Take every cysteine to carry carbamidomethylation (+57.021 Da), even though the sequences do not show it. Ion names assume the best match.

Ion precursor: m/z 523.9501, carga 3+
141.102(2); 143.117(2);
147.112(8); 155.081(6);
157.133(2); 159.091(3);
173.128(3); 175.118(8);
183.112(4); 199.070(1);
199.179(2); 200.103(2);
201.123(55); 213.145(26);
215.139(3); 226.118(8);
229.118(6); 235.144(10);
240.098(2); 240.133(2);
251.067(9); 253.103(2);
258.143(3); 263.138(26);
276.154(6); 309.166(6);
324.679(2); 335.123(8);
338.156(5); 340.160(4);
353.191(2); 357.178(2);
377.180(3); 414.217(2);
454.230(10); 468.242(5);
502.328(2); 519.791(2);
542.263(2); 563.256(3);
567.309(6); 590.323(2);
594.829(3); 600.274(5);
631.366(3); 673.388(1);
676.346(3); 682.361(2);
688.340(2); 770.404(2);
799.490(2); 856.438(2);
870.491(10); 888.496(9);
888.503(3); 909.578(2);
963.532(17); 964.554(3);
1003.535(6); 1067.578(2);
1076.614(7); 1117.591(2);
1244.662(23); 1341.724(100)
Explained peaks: 1341.724 (y12) | 201.123 (a2) | 1244.662 (y11) | 454.230 (b5) | 870.491 (y7-H2O) | 226.118 (int. PGA) | 147.112 (y1) | 567.309 (b6) | 155.081 (int. PG) | 1003.535 (y8) | 229.118 (b2) | 276.154 (y2) | 258.143 (y2-H2O) | 631.366 (y5) | 888.503 (y7) | 502.328 (y4) | 357.178 (int. GALD)
Candidate peptides:
1. DLPGALDEKELIEK (very strong, 99%)
Modified residues: none
Elemental formula: C69H116N16O25
Calculated monoisotopic mass: 1568.8298 Da
Precursor mass error: -0.8 ppm
Explained intensity: 55%
Organism: Homo sapiens
Precursor neutral mass: 1568.828 Da

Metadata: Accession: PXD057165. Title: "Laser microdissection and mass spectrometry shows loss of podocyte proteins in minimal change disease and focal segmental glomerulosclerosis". Sample origin: Homo sapiens. Experimental condition: material: kidney glomeruli (laser-microdissected, FFPE biopsy); clinical group: membranous nephropathy. Digestion protease: trypsin. The mass spectrometer was Q Exactive.